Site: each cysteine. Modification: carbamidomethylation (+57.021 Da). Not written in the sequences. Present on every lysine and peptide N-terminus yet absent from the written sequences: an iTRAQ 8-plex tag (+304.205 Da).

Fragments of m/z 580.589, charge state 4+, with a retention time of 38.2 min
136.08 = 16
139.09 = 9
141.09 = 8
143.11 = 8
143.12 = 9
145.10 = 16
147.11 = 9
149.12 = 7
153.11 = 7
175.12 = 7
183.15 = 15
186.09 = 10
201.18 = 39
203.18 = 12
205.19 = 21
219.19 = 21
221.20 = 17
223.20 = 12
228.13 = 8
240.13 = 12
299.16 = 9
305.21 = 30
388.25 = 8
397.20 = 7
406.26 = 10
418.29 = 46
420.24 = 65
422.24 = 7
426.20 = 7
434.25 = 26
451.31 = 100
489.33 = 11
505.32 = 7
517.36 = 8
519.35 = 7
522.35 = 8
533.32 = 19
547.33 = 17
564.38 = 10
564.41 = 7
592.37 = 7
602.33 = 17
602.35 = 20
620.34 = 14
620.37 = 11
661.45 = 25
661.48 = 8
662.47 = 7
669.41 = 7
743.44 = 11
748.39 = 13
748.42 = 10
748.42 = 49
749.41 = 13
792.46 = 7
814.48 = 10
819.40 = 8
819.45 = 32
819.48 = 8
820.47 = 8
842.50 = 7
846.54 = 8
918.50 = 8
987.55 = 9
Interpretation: DLSAGAVSAVQGIANPIK (confidence 99%)
Mods: only the fixed ones
Matched intensity: 38%
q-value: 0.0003
Protein: Isoaspartyl peptidase/L-asparaginase (ASRGL1, A0ABI8ARW8)
Species: Felis catus
Neutral mass: 2318.327 Da
Residues whose order the peaks leave open: A4-G5, S8-I13
Peaks accounted for:
451.31 y(1)+
564.41 y(2)+
661.45 y(3)+
388.25 y(4)++
846.54 y(5)+
420.24 b(1)+
533.32 b(2)+
620.37 b(3)+
748.42 b(5)+
819.45 b(6)+
918.50 b(7)+
602.35 b(3)-H2O+
987.55 b(8)-H2O+
505.32 a(2)+
592.37 a(3)+
228.13 int(GAV)
305.21 whole tag

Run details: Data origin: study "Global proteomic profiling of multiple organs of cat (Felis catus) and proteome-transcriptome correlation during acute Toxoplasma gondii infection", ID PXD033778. This one is from Felis catus. Sample conditions: time: 7 days post-infection. Protein digestion was performed with trypsin. Acquisition was done on TripleTOF 5600.